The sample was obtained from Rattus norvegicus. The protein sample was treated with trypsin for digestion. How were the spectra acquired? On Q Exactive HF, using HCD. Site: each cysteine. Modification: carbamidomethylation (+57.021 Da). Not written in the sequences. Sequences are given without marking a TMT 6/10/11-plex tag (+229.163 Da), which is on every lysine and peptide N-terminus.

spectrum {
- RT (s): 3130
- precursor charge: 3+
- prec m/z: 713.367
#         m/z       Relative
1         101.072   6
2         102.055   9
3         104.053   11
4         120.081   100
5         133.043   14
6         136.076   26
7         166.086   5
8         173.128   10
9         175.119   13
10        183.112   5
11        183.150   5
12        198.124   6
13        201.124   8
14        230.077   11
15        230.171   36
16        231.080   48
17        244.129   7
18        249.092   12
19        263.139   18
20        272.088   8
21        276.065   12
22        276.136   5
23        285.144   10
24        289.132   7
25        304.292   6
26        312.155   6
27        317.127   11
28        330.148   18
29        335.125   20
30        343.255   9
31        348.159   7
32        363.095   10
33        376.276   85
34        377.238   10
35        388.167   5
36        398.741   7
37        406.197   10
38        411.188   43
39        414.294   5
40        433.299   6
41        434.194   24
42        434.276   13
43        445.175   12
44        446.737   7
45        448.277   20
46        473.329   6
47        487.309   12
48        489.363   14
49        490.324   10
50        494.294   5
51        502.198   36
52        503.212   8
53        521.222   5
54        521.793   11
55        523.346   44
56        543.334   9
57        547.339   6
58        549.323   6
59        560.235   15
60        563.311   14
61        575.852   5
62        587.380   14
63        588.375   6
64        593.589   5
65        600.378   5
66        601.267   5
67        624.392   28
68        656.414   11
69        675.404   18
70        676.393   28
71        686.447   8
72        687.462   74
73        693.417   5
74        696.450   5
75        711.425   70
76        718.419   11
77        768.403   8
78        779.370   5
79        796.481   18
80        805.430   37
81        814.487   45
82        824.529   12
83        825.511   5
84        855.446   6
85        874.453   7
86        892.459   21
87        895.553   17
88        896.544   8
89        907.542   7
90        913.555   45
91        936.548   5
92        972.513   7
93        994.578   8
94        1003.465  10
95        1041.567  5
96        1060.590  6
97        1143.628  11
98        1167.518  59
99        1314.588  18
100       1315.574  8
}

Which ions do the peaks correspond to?
376.276 -> y1 +K, 523.346 -> y2 +F, 624.392 -> y3 +T, 711.425 -> y4 +S, 343.255 -> b1 +L, 490.324 -> b2 +F, 547.339 -> b3 +G, 676.393 -> b4 +E, 805.430 -> b5 +E, 892.459 -> b6 +S, 1167.518 -> b8 +CD, 1314.588 -> b9 +F, 693.417 -> y4-18, 874.453 -> b6-18, 363.095 -> internal SCD, 102.055 -> immonium E, 120.081 -> immonium F, 133.043 -> immonium C(cam), 230.171 -> intact tag

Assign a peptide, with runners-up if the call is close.
LFGEESCDFLSTFK
Match probability: 0.99

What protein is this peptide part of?
Serpin B12 (Serpinb8, A6JSW1), residues 92 to 105.

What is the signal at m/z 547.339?
Ion: b3. m/z: 547.339. Corresponds to the first 3 residues (LFG), charge 1+.

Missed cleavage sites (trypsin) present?
No.

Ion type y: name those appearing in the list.
y1, y2, y3 and y4.